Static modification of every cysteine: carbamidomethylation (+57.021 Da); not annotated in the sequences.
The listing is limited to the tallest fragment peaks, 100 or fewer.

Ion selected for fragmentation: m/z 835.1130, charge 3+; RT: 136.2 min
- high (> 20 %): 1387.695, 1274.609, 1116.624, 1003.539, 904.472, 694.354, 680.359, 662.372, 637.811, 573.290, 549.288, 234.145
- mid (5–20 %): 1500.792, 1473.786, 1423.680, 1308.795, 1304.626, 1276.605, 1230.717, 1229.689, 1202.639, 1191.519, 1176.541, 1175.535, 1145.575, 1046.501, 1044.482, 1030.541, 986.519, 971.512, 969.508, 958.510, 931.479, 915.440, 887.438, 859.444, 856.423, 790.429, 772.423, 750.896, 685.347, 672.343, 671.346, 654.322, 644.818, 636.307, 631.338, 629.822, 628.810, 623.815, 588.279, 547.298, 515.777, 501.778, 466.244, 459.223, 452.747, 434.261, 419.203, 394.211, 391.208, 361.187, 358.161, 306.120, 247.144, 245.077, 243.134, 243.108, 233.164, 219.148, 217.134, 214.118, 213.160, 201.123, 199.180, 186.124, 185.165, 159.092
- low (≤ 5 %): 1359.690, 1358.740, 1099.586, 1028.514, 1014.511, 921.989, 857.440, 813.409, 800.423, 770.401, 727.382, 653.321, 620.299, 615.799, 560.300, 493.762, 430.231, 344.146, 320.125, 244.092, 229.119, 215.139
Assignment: [-17.0265]-QGHIKPTWVDELIVNQIDTVSK (confident, 99%)
Elemental formula: C113H179N29O35
Intensity explained: 70%
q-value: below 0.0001
Protein: Hydrogenase large subunit (mbhL1, O66895)
Residues: 445-466
Taxon: Aquifex aeolicus
Neutral mass: 2502.317 Da
What each peak is: 159.09 imm. W, 185.17 internal IV-CO, 186.12 internal VN-CO, 201.12 internal TV, 213.16 internal IV, 214.12 internal VN, 215.14 internal EL-CO, 229.12 internal ID, 234.15 y2+, 243.11 internal NQ, 243.13 internal EL, 245.08 internal DE, 306.12 b3+, 344.15 internal VDE, 358.16 internal DEL, 391.21 a4+, 419.20 b4+, 434.26 y4+, 466.24 b8++, 493.76 y9-NH3++, 515.78 b9++, 547.30 b5+, 549.29 y5+, 573.29 b10++, 628.81 b11-H2O++, 637.81 b11++, 662.37 y6+, 685.35 b12-H2O++, 694.35 b12++, 727.38 b7-H2O+, 750.90 b13++, 772.42 y7-H2O+, 790.43 y7+, 800.42 b14++, 887.44 y8-NH3+, 904.47 y8+, 931.48 b8+, 969.51 b17-NH3++, 986.52 y9-NH3+, 1003.54 y9+, 1030.54 b9+, 1116.62 y10+, 1145.58 b10+, 1274.61 b11+, 1358.74 y12+, 1387.70 b12+, 1473.79 y13+, 1500.79 b13+

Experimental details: Sample from Aquifex aeolicus. Sample conditions: strain: VF5; material: cells; medium: SME mineral medium with H2/CO2 and thiosulfate; time: late exponential phase; extract: soluble fraction. Enzyme: trypsin. Spectra were recorded on Q Exactive using HCD fragmentation.